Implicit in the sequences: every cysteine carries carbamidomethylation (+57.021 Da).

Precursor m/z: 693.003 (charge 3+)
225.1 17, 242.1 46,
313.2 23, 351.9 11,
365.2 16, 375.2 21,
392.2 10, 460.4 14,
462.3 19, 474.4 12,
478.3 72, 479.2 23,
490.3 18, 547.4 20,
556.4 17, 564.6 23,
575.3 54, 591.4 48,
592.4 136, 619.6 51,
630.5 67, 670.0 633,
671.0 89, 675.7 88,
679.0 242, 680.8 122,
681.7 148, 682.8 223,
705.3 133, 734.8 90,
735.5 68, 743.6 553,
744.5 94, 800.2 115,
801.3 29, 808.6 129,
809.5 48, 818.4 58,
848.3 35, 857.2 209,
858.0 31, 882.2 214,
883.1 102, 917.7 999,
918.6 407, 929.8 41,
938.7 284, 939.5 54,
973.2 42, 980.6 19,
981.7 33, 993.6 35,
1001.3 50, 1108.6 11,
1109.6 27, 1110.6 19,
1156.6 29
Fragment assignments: {"y3": 375.2, "y4": 490.3, "b5-NH3": 575.3, "y5": 591.4, "b5": 592.4, "b10++": 630.5, "y6": 705.3, "y12++": 743.6, "y13++": 800.2, "y7": 818.4, "y14++": 857.2, "y15++": 938.7}
What it could be:
1. SNYNLPMHK(carb)MINTDLSR: moderate
Observed mass: 2075.987 Da

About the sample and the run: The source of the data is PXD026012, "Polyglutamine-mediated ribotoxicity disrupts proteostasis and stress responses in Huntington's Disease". Species in the dataset: Homo sapiens and Mus musculus. Experimental condition: method: CID, ion trap MS/MS peak list (MaxQuant). Proteolysis was carried out with trypsin. MS2 resolution: low (0.5 m/z tolerance).